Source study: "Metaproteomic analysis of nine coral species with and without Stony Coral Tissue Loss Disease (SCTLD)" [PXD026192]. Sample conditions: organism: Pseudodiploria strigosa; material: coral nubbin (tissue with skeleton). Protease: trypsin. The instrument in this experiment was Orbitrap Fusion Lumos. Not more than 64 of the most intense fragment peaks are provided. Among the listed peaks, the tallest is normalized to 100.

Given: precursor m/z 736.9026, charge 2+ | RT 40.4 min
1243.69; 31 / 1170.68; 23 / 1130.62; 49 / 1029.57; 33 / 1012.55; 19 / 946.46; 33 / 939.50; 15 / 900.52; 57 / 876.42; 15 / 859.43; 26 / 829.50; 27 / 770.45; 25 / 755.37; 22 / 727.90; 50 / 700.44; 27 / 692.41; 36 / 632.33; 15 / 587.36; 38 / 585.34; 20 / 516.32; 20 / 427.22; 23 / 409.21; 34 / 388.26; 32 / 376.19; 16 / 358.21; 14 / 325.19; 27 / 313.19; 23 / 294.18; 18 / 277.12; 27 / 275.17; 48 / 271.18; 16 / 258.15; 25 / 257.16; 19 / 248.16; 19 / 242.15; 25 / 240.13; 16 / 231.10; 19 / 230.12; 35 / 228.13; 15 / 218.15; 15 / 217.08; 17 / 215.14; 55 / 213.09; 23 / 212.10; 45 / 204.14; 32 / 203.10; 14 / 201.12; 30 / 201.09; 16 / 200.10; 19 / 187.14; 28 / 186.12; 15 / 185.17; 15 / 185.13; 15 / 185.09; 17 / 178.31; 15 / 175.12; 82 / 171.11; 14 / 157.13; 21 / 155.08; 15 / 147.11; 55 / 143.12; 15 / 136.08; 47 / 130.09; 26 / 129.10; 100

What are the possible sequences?
QTLTEAEIAQLQK
Estimated probability: 99%

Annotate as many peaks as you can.
y1-H2O 129.10 | y8 900.52 | y1 147.11 | parent-H2O(2+) 727.90 | y10 1130.62 | y2 275.17 | b2-H2O 212.10 | y5 587.36 | b2 230.12 | y9 1029.57 | y3 388.26 | y11 1243.69 | b3-H2O 325.19 | y7 829.50 | y6 700.44 | y1-NH3 130.09 | y2-NH3 258.15 | int. IAQ 313.19 | b2-NH3 213.09 | b4-NH3 427.22 | b7-H2O 755.37 | y4 516.32 | y9-NH3 1012.55 | b9-H2O 939.50

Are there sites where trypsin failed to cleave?
No missed sites.